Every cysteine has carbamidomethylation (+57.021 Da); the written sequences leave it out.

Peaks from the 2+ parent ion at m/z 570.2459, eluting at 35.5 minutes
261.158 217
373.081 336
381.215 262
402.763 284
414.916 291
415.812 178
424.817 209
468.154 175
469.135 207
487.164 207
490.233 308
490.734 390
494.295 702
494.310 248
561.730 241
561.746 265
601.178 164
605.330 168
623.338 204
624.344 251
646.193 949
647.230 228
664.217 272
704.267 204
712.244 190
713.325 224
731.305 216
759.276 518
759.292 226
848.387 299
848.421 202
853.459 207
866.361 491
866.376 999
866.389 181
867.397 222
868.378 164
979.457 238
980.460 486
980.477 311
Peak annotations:
  381.215 y3 +FSK
  494.295 y4 +I
  623.338 y5 +E
  866.376 y6 +Y(ph)
  979.457 y7 +I
  490.233 y7++
  646.193 b4
  759.276 b5 +I
  605.330 y5-H2O
  561.730 parent-NH3++
Ranked matches: {"CIY(ph)EIFSK": 0.99}
Mods: phosphorylation on Y3
Elemental formula: C49H75N10O17PS
Theoretical neutral mass: 1138.4770 Da
Explained intensity: 38%
Cleavages seen: 5 of 7
From protein: G/T mismatch-specific thymine DNA glycosylase (TDG, Q13569)
Taxon: Homo sapiens
Neutral mass: 1138.477 Da

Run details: The material is from Homo sapiens. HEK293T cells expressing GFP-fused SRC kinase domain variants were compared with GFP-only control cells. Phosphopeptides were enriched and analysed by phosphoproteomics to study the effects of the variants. Sample conditions: strain: HEK293T; material: cell lysate; extract: TiO2 phosphopeptide enrichment. The protein sample was treated with trypsin for digestion.